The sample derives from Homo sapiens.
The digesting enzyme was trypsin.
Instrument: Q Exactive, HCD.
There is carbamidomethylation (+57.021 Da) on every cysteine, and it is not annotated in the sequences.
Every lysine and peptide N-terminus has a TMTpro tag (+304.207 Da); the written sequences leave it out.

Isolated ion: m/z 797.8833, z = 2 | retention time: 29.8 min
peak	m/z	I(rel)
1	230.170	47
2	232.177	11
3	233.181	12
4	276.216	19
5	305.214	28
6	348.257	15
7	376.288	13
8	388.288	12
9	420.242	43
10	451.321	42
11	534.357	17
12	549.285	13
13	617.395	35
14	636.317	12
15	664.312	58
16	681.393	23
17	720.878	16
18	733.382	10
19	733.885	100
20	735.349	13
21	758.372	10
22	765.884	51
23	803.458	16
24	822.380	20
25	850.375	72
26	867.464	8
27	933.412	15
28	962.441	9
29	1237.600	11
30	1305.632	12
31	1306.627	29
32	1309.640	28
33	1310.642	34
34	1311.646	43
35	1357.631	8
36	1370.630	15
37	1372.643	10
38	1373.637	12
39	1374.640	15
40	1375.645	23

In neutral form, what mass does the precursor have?
1593.752 Da, found by subtracting 1.00728 from the m/z and multiplying the difference by 2.

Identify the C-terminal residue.
Lysine (K).

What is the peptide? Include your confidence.
DEDADM[+15.9949]M[+15.9949]K (prob. 0.99)

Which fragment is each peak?
305.214 tag ion; 420.242 b1; 451.321 y1; 534.357 y2-CH4SO; 549.285 b2; 636.317 a3; 664.312 b3; 681.393 y3-CH4SO; 735.349 b4; 765.884 prec-CH4SO(2+); 822.380 a5; 850.375 b5; 933.412 b6-CH4SO

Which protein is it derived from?
Splicing factor C9orf78 (C9orf78, Q9NZ63), residues 110 to 117.

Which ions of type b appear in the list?
b1, b2, b3, b4 and b5.